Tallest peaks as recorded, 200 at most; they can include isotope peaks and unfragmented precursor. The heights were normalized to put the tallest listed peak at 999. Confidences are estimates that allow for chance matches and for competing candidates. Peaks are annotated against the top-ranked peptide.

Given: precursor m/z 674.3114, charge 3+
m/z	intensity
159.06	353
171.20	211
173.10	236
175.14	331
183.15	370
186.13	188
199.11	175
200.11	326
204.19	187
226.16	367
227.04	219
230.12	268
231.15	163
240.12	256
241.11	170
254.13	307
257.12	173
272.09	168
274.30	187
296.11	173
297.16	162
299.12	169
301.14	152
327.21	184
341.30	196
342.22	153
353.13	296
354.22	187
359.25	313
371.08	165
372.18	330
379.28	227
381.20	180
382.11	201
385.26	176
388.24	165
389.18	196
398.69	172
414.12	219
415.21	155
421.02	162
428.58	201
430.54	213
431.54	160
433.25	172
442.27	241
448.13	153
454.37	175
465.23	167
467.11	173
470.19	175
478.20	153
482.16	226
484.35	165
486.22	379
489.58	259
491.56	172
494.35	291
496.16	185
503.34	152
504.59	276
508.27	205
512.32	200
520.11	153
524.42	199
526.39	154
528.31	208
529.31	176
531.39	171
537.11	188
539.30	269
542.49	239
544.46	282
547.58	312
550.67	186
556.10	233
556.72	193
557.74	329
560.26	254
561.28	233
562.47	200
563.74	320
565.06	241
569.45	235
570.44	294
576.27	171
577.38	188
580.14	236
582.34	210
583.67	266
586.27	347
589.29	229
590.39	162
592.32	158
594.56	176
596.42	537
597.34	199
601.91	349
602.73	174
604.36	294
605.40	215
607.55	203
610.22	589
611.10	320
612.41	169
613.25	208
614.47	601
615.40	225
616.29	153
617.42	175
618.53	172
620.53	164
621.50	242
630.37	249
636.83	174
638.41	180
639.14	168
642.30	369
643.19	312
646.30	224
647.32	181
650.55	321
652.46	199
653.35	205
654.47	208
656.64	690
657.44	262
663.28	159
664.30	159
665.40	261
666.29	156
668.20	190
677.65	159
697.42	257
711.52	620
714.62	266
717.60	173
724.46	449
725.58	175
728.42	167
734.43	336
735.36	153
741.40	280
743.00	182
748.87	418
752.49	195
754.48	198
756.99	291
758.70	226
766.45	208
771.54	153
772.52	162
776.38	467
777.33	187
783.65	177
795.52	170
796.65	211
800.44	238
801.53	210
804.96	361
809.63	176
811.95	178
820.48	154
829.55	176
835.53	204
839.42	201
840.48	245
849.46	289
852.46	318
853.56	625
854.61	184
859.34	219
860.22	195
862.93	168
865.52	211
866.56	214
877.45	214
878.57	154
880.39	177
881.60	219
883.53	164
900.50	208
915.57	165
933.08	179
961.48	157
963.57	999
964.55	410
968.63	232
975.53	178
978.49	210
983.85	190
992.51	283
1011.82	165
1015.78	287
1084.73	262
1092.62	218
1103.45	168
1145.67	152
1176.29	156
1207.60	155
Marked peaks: 175.14 (y1); 734.43 (y6); 849.46 (y7); 978.49 (y8); 1092.62 (y9); 1207.60 (y10); 604.36 (y10(2+)); 776.38 (y13(2+)); 804.96 (y14(2+)); 853.56 (y15(2+)); 470.19 (b5); 159.06 (immonium W); 735.36 (y6 isotope)
Hits:
1) SDLPGSEKDNEDGSTWKR (strong, 95%)
Chemical formula: C83H129N25O34
Matched intensity: 8%
Cleavages seen: 9 of 17
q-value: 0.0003
Protein's organism: Mus musculus
Precursor neutral mass: 2019.912 Da
Order not shown by the fragments: S1-L3, S6-K8, G13-K17

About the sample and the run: The sample under study is from Mus musculus. Digestion: trypsin. Fragment tolerance: 0.5 m/z.